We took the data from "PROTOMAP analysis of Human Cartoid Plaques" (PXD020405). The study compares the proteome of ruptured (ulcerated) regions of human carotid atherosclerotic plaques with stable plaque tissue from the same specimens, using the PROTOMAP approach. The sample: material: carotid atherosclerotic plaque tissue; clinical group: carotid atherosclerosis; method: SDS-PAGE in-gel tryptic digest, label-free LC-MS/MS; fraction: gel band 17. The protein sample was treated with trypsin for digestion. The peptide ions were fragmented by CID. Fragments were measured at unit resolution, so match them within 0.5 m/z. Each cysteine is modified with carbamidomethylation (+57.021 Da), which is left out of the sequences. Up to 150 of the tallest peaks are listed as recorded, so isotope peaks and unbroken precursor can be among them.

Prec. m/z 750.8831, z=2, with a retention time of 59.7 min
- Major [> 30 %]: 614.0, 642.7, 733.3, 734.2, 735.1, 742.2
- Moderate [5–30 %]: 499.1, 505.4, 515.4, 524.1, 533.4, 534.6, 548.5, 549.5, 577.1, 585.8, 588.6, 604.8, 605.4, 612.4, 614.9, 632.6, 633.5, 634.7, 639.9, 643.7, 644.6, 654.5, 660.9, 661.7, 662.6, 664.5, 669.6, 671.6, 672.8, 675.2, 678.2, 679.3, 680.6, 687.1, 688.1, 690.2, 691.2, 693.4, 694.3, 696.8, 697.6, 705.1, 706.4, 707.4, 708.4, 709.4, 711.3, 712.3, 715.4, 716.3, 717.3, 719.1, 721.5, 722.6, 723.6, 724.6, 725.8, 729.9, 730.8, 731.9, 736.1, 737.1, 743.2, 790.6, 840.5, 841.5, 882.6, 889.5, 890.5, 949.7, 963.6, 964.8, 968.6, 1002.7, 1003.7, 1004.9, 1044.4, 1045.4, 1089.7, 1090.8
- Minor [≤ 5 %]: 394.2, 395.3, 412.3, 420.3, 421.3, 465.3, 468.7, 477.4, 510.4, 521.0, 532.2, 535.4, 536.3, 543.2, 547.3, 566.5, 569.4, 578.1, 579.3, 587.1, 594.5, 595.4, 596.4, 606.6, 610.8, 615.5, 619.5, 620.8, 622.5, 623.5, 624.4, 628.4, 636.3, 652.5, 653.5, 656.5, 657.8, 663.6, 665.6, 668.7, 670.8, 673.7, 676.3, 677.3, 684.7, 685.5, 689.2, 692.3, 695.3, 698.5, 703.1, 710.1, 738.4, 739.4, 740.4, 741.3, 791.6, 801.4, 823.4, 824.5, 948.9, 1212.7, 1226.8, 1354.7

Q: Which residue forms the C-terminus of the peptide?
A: The residue is lysine (K).

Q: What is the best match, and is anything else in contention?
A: CNHSLVEKPFAAK
P(correct): 99%

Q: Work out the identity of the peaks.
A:
m/z 742.2: parent-H2O²⁺
m/z 642.7: b11²⁺
m/z 614.0: y11²⁺
m/z 790.6: y7
m/z 711.3: b6
m/z 694.3: b6-NH3
m/z 1089.7: y10
m/z 889.5: y8
m/z 533.4: y5
m/z 840.5: b7
m/z 1090.8: y10 iso1
m/z 968.6: b8
m/z 1002.7: y9
m/z 693.4: b6-H2O
m/z 612.4: b5
m/z 841.5: b7 iso1
m/z 1226.8: y11
m/z 394.2: b3-H2O
m/z 695.3: b6-NH3 iso1
m/z 1354.7: b12
m/z 823.4: b7-NH3
m/z 791.6: y7 iso1
m/z 1212.7: b10

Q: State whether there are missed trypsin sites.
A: Count: 0.

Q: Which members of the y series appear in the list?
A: y5, y7, y8, y9, y10 and y11.

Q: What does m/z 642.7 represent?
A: The ion observed at m/z 642.7 is b11²⁺. It represents the first 11 residues (CNHSLVEKPFA), charge 2+.

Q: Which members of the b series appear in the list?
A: b5, b6, b7, b8, b10, b11 and b12.